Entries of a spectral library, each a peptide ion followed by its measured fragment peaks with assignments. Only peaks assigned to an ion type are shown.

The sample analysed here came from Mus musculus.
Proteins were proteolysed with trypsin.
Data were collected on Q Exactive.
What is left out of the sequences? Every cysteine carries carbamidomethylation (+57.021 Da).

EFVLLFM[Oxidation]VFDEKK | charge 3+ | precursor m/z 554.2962
moz 120.081; intensity 100; ann immonium F
moz 129.102; intensity 44; ann y1-H2O
moz 130.087; intensity 11; ann y1-NH3
moz 147.113; intensity 23; ann y1
moz 249.124; intensity 34; ann a2
moz 275.208; intensity 32; ann y2
moz 277.118; intensity 9; ann b2
moz 358.176; intensity 13; ann b3-H2O
moz 386.239; intensity 8; ann y3-H2O
moz 404.253; intensity 8; ann y3
moz 519.280; intensity 32; ann y4
moz 530.263; intensity 13; ann y8++
moz 666.339; intensity 42; ann y5
moz 765.417; intensity 37; ann y6
moz 848.458; intensity 27; ann y7-CH4SO
moz 912.451; intensity 12; ann y7
moz 995.531; intensity 9; ann b8
Confidence: almost certain

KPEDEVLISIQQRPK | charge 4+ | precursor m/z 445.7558
moz 129.103; intensity 55; ann y1-H2O
moz 173.129; intensity 85; ann int IS-CO
moz 199.181; intensity 53; ann int LI-CO
moz 201.124; intensity 35; ann int IS
moz 226.155; intensity 25; ann b2
moz 227.103; intensity 10; ann b4-NH3++
moz 227.177; intensity 15; ann int LI
moz 244.166; intensity 15; ann y2
moz 296.198; intensity 12; ann int LIS-H2O
moz 314.208; intensity 8; ann int LIS
moz 320.187; intensity 19; ann y5-NH3++
moz 328.697; intensity 13; ann y5++
moz 337.186; intensity 15; ann b3-H2O
moz 342.131; intensity 29; ann int PED
moz 355.198; intensity 10; ann b3
moz 385.237; intensity 26; ann y6++
moz 400.267; intensity 13; ann y3
moz 428.754; intensity 77; ann y7++
moz 470.225; intensity 21; ann b4
moz 471.173; intensity 30; ann int PEDE
moz 485.298; intensity 44; ann y8++
moz 528.328; intensity 44; ann y4
moz 541.840; intensity 25; ann y9++
moz 570.239; intensity 8; ann int PEDEV
moz 571.272; intensity 8; ann a5
moz 581.254; intensity 18; ann b5-H2O
moz 599.268; intensity 88; ann b5
moz 639.355; intensity 24; ann y5-NH3
moz 656.385; intensity 100; ann y5
moz 670.339; intensity 17; ann a6
moz 680.329; intensity 10; ann b6-H2O
moz 698.337; intensity 89; ann b6
moz 769.472; intensity 23; ann y6
moz 811.418; intensity 20; ann b7
moz 839.479; intensity 18; ann y7-NH3
moz 856.501; intensity 89; ann y7
Confidence: almost certain